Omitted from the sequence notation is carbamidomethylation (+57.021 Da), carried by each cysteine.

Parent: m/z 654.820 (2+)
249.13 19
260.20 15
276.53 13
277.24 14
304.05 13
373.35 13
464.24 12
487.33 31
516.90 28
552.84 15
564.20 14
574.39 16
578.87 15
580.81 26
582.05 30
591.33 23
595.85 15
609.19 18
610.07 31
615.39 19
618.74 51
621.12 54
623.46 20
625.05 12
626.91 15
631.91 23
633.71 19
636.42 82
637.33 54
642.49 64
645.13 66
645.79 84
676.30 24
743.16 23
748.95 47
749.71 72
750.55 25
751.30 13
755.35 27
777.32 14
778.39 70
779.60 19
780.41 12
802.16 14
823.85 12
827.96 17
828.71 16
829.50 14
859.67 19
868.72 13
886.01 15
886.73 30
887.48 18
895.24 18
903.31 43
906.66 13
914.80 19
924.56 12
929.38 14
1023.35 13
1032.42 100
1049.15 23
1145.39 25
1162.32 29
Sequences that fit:
1. FEECQQNIIK (99%)
Formula: C56H89N15O19S; Calculated monoisotopic mass: 1307.6180 Da; Share of listed intensity explained: 27%; Cleavages seen: 8 of 9; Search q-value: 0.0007; Measured neutral mass: 1307.625 Da; Stretches of unproven order: F1-E2
Fragment matches: y2 = 260.20; y3 = 373.35; y4 = 487.33; y5 = 615.39; y6 = 743.16; y7 = 903.31; y8 = 1032.42; y8²⁺ = 516.90; b2 = 277.24; b8 = 1049.15; b9 = 1162.32; b9-NH3 = 1145.39; a2 = 249.13; precursor-H2O²⁺ = 645.79

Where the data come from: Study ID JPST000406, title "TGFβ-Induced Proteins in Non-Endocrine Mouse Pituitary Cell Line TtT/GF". Species sampled: Mus musculus. Proteins were cut into peptides with trypsin. Acquisition was done on LTQ Orbitrap. Expect fragment mass errors of up to 0.5 m/z.